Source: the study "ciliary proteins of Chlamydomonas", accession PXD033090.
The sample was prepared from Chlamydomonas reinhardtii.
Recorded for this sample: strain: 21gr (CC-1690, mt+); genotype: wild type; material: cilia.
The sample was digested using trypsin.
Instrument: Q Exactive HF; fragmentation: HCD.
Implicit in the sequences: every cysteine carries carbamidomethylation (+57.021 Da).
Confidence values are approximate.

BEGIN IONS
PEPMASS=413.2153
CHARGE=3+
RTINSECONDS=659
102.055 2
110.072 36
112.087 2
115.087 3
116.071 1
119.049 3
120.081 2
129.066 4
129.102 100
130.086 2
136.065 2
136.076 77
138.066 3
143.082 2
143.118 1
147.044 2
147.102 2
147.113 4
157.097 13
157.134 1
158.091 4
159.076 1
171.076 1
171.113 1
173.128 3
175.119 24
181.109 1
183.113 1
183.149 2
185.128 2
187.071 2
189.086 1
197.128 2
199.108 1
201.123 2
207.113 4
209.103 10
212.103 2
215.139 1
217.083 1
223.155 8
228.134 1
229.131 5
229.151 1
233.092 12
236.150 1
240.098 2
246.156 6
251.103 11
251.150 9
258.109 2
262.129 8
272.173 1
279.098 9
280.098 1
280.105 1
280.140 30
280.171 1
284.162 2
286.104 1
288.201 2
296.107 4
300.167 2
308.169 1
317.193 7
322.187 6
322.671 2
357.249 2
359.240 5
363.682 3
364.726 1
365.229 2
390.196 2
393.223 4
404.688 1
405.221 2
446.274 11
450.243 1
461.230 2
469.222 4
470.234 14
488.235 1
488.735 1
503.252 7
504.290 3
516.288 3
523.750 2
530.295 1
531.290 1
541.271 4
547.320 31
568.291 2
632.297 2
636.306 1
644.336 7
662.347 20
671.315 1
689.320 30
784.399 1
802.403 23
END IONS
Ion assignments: y1 +R (175.12) | y2 +A (246.16) | y3 +A (317.19) | y5 +GE (503.25) | y6 +E (632.30) | y7 +G (689.32) | y8 +L (802.40) | y9++ +H (470.23) | y11++ +AA (541.27) | b2 +GV (157.10) | b3 +A (228.13) | y1-NH3 (158.09) | y2-NH3 (229.13) | y3-NH3 (300.17) | y7-H2O (671.32) | y8-H2O (784.40) | a2 (129.10) | internal AA-CO (115.09) | internal AA (143.08) | internal VA-CO (143.12) | internal GE-CO (159.08) | internal VA (171.11) | internal AH-CO (181.11) | internal GE (187.07) | internal AH (209.10) | internal HL-CO (223.16) | internal GEA-H2O (240.10) | internal HL (251.15) | internal GEA (258.11) | internal AAH (280.14) | internal HLG (308.17) | internal AHL (322.19) | internal AAHL (393.22) | immonium E (102.06) | immonium H (110.07) | immonium R-NH3 (112.09)
Suggested sequence: GVAAHLGEGEAAR
ID confidence: confident, 99%
PTMs: none | Chemical formula: C51H84N18O18 | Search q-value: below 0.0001 | Species: Chlamydomonas reinhardtii | Measured neutral mass: 1236.624 Da | Residues the ladder does not order: G1-V2, G9-E10